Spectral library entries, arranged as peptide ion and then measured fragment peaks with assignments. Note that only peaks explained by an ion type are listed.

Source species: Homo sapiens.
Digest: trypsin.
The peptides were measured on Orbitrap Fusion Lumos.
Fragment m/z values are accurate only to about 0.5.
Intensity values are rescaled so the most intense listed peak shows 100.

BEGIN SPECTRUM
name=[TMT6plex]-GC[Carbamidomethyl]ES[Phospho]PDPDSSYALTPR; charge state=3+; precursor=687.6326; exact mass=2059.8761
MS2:
272.29[23] y2; 373.27[68] y3; 374.24[18] y3+i
486.32[27] y4; 554.06[100] y10^2; 557.33[39] y5
558.35[13] y5+i; 584.49[23] b8^2; 628.10[34] b9^2
645.30[16] b4-H3PO4; 720.54[19] y6; 721.50[11] y6+i
739.39[14] b12-H3PO4^2; 788.72[84] b12^2; 795.79[10] b13-H3PO4^2
807.41[13] y7; 844.88[35] b13^2; 857.41[11] b6-H3PO4
895.65[45] b14^2; 955.38[56] b6; 956.53[26] b6+i
1106.55[9] y10
END SPECTRUM
Chance of being right: 99%

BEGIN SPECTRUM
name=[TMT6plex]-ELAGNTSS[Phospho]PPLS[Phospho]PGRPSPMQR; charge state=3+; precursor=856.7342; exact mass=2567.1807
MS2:
513.59[60] y9^2; 531.39[4] y4; 543.42[2] b3
548.14[5] y10-H3PO4^2; 597.09[4] y10^2; 692.88[5] y12-H2O^2
701.81[67] y12^2; 715.53[39] y6; 716.58[12] y6+i
750.76[100] y13^2; 902.57[2] b7; 927.81[29] y16^2 or b15^2
970.54[2] b17-H3PO4^2; 971.53[52] b8-H3PO4; 972.69[21] b8-H3PO4+i
1445.59[5] b12-H3PO4; 1446.72[5] b12-H3PO4+i
END SPECTRUM
Chance of being right: 90%

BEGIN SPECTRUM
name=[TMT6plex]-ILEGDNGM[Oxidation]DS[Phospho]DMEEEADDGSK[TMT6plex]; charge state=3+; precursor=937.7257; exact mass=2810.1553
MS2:
376.32[63] y1; 456.33[23] b2; 463.36[28] y2
520.36[61] y3; 585.38[32] b3; 635.46[58] y4
732.44[32] y5-H2O; 736.86[20] b11^2; 750.53[100] y5
751.71[19] y5+i; 757.46[22] b5; 811.47[18] y12^2
818.05[33] b13-H3PO4^2; 821.48[84] y6; 822.57[26] y6+i
867.02[45] b13^2; 871.43[31] b6; 882.73[57] b14-H3PO4^2
947.08[34] b15-H3PO4^2; 950.53[27] y7; 982.69[29] b16-H3PO4^2
995.84[20] b15^2; 1022.86[19] b16-H2O^2 or b16-NH3^2; 1031.76[55] b16^2
1075.60[21] b8; 1097.87[23] b18-H3PO4^2; 1218.72[55] b20^2
1603.67[23] b12
END SPECTRUM
Chance of being right: 90%
Competing matches: [TMT6plex]-ILEGDNGMDS[Phospho]DM[Oxidation]EEEADDGSK[TMT6plex] (prob. 5%)